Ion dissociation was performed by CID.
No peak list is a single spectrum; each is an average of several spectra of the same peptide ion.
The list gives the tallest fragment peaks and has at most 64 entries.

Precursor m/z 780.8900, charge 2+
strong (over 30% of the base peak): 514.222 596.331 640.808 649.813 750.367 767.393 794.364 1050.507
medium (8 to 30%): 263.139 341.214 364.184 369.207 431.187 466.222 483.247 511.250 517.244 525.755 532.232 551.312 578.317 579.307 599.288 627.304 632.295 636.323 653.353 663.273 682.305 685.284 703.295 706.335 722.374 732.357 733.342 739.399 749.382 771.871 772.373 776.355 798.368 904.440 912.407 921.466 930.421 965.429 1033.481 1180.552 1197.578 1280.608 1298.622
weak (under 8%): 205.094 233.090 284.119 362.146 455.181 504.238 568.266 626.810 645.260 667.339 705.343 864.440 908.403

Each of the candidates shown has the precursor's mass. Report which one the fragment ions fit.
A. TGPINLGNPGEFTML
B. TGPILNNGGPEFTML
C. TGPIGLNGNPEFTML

TGPINLGNPGEFTML (A). Ion types: b and y; matched: 16 for A, 12 for B and 10 for C.

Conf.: 99%
Peak identities: 794.364 y(7), 767.393 b(8), 750.367 b(8)-NH3, 1050.507 b(11), 596.331 b(6), 579.307 b(6)-NH3, 1298.622 b(13), 1197.578 b(12), 749.382 b(8)-H2O, 1280.608 b(13)-H2O, 263.139 y(2), 636.323 b(7)-NH3, 532.232 int PGEFT, 466.222 b(5)-NH3, 511.250 y(4), 369.207 b(4), 364.184 y(3), 483.247 b(5), 921.466 b(10), 341.214 a(4), 772.373 parent-NH3++, 653.353 b(7), 776.355 y(7)-H2O, 663.273 int PGEFTM, 431.187 int PGEF, 1033.481 b(11)-NH3, 739.399 a(8), 904.440 b(10)-NH3, 965.429 y(9), 1180.552 b(12)-NH3, 771.871 parent-H2O++, 578.317 b(6)-H2O, 864.440 b(9), 284.119 int PGE, 233.090 int TM, 908.403 y(8), 205.094 int TM-CO